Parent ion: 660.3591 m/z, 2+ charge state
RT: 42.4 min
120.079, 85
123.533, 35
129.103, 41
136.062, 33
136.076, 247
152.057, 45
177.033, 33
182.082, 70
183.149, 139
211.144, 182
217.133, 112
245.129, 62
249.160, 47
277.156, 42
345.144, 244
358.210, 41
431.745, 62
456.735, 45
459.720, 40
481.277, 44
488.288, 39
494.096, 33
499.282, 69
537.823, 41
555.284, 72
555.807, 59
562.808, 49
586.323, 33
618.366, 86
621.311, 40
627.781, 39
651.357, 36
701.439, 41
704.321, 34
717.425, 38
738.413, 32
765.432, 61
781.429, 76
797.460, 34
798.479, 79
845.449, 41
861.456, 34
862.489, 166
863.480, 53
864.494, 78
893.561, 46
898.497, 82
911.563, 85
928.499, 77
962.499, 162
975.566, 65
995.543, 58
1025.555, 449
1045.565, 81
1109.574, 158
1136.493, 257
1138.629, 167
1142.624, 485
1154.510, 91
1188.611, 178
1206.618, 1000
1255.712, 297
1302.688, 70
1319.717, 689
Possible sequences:
#1 LPFTM[Oxidation]KKIYY, almost certain
Monoisotopic mass: 1318.6995 Da | Precursor mass error: +3.1 ppm | Cleavages seen: 8 of 9 | Source protein: Shieldin complex subunit 2 (SHLD2, Q86V20) | Location: 721-730 | Neutral mass: 1318.704 Da | Order taken from the database: M5-K6
Peak identities:
| m/z | ion |
|---|---|
| 182.082 | y1 |
| 345.144 | y2 |
| 586.323 | y4 |
| 861.456 | y6 |
| 962.499 | y7 |
| 1109.574 | y8 |
| 555.284 | y8²⁺ |
| 1206.618 | y9 |
| 211.144 | b2 |
| 358.210 | b3 |
| 862.489 | b7 |
| 431.745 | b7²⁺ |
| 975.566 | b8 |
| 488.288 | b8²⁺ |
| 1138.629 | b9 |
| 797.460 | y6-CH4SO |
| 898.497 | y7-CH4SO |
| 1045.565 | y8-CH4SO |
| 1142.624 | y9-CH4SO |
| 1188.611 | y9-H2O |
| 845.449 | b7-NH3 |
| 911.563 | b8-CH4SO |
| 183.149 | a2 |
| 651.357 | p-H2O²⁺ |
| 217.133 | internal PF-CO |
| 245.129 | internal PF |
| 249.160 | internal IY-CO |
| 277.156 | internal IY |
| 120.079 | imm F |
| 136.076 | imm Y |

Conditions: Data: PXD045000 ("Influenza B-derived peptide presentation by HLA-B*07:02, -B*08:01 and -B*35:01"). The specimen is from Homo sapiens. The sample: strain: C1R.B*35:01; material: B-lymphoblastoid cells; genotype: transfected with HLA-B*35:01; treatment: uninfected; extract: HLA class I peptides immunopurified with W6/32 antibody; fraction: pool 6. These are peptides measured without any protease digest. These spectra were measured on Q Exactive.